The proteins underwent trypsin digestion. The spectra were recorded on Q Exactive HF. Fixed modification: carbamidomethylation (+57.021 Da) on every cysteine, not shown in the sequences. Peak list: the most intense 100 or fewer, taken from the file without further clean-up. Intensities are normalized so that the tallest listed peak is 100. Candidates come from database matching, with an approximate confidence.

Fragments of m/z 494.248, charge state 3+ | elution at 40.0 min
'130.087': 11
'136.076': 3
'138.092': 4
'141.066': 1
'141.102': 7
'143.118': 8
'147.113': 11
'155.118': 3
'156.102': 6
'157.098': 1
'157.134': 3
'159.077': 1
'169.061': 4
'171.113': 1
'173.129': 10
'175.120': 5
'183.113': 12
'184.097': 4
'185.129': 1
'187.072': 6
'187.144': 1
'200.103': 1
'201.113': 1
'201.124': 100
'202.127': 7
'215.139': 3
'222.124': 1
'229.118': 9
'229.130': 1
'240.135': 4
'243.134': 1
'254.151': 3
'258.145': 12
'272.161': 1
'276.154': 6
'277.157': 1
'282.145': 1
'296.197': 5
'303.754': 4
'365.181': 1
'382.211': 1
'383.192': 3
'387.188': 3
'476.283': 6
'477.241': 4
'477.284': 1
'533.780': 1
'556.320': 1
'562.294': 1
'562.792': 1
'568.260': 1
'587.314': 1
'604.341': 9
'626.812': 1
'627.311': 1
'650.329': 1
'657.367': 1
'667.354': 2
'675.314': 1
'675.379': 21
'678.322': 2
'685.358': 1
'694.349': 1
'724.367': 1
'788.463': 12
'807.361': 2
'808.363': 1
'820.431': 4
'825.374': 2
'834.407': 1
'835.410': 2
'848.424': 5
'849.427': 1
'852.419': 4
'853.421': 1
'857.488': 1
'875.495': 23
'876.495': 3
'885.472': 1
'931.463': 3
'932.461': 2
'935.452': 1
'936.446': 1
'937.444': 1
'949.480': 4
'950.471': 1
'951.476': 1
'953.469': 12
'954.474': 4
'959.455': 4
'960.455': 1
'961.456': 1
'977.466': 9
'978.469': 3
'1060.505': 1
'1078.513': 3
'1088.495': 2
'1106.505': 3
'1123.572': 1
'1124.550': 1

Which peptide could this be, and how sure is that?
DLEGLTQRYEEK
Certainty: 99%
Other contenders: none in contention

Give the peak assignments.
m/z 147.113: y1
m/z 276.154: y2
m/z 568.260: y4
m/z 724.367: y5
m/z 852.419: y6
m/z 953.469: y7
m/z 477.241: y7^2
m/z 533.780: y8^2
m/z 1123.572: y9
m/z 562.294: y9^2
m/z 626.812: y10^2
m/z 229.118: b2
m/z 130.087: y1-17
m/z 258.145: y2-18
m/z 387.188: y3-18
m/z 834.407: y6-18
m/z 835.410: y6-17
m/z 935.452: y7-18
m/z 936.446: y7-17
m/z 201.124: a2
m/z 143.118: int. GL-28
m/z 159.077: int. EG-28
m/z 169.061: int. EG-18
m/z 171.113: int. GL
m/z 187.072: int. EG
m/z 187.144: int. LT-28
m/z 215.139: int. LT
m/z 243.134: int. LE
m/z 254.151: int. GLT-18
m/z 272.161: int. GLT
m/z 136.076: immonium Y
m/z 202.127: a2 13C
m/z 277.157: y2 13C
m/z 562.792: y9^2 13C
m/z 627.311: y10^2 13C
m/z 853.421: y6 13C
m/z 937.444: y7-17 13C
m/z 954.474: y7 13C
Probably mixed in: ISLAQSLTR [z=2] - y1 175.120, y4 476.283, y5 604.341, y6 675.379, y7 788.463, y8 875.495